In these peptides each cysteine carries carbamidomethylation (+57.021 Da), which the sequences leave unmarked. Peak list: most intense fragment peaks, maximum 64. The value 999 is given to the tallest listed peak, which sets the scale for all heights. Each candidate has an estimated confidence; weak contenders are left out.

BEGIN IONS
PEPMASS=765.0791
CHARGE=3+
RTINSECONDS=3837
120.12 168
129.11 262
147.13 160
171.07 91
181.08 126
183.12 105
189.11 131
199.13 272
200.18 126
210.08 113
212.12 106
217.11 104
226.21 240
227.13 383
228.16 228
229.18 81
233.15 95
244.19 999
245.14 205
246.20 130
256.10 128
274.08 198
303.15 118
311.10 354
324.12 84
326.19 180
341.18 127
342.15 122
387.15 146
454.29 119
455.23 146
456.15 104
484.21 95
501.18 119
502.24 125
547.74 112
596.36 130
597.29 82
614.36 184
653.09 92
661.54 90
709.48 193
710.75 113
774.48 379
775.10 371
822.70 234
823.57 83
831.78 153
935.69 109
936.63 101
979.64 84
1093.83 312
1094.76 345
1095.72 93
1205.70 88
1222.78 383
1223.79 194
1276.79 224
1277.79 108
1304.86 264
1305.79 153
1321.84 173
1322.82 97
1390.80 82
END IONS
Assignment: ESGMNLNPEVEGTLIRVPIPK (98%)
PTMs: none | Elemental formula: C100H169N27O32S | Theoretical neutral mass: 2292.2148 Da | Error: +0.3 ppm | Explained intensity: 53% | Cleavages seen: 12 of 20 | Taxon: Mus musculus | Order not shown by the fragments: E1-S2, M4-L6, P8-E9, G12-T13, R16-V17, P18-I19
Explained peaks: 244.19 y2, 1222.78 y11, 227.13 y2-NH3, 774.48 y14++, 1093.83 y10, 199.13 b2-H2O, 129.11 y1-H2O, 226.21 y2-H2O, 822.70 y7 or y15-H2O++, 274.08 b3, 1223.79 y11 13C, 709.48 y6, 614.36 b6-H2O, 1321.84 y12, 147.13 y1, 831.78 y15++, 387.15 b4-H2O, 189.11 a2, 256.10 b3-H2O, 502.24 b5-NH3, 454.29 y4, 501.18 b5-H2O, 935.69 y8, 217.11 b2, 1322.82 y12 13C, 661.54 y12++, 1205.70 y11-NH3

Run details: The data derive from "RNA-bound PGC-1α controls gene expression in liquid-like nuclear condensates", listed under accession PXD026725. The biological source of the sample is Mus musculus. Protein cleavage by trypsin. Low-resolution MS/MS; allow 0.5 m/z on fragment masses.